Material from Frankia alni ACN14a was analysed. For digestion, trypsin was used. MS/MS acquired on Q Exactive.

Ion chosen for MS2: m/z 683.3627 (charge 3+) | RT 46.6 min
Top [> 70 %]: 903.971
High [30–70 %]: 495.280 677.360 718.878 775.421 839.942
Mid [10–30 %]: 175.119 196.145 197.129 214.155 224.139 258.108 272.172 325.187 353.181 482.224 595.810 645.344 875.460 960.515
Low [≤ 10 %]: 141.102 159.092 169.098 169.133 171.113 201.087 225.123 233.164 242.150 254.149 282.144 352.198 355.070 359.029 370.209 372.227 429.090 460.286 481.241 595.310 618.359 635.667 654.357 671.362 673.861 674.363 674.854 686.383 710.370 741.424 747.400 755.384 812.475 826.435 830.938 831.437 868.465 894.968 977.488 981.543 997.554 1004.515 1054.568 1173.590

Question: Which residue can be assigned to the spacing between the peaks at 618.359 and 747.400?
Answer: Delta = 129.041; match: glutamate (E) (residue mass 129.043).

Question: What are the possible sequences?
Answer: QLGAEIFVGRTEESAATLR, confident, 99%

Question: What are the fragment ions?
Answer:
903.971	y17++
718.878	y13++
677.360	precursor-H2O+++
775.421	y14++
839.942	y15++
214.155	a2
175.119	y1
645.344	y12++
595.810	y11++
353.181	b4-NH3
482.224	b5-NH3
875.460	y16++
224.139	b2-H2O
960.515	y18++
258.108	int GAE
242.150	b2
225.123	b2-NH3
282.144	b3-NH3
618.359	y6
171.113	int LG
747.400	y7
831.437	y15-H2O++ 13C
201.087	int AE
977.488	y9
1173.590	y11-NH3
372.227	y3-NH3
830.938	y15-H2O++
894.968	y17-H2O++
370.209	b4
352.198	b4-H2O
595.310	b6-NH3
710.370	y13-NH3++
481.241	b5-H2O
460.286	y4
1054.568	b10-NH3

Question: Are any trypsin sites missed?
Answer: n = 1; after R10.

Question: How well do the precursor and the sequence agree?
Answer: That is an error of -1.7 ppm, since the calculated m/z is 683.3639.

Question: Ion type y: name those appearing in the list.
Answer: y1, y4, y6, y7, y9, y11, y12, y13, y14, y15, y16, y17 and y18.

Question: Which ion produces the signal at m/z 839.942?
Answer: m/z 839.942 = y15++; the last 15 residues (EIFVGRTEESAATLR), charge 2+.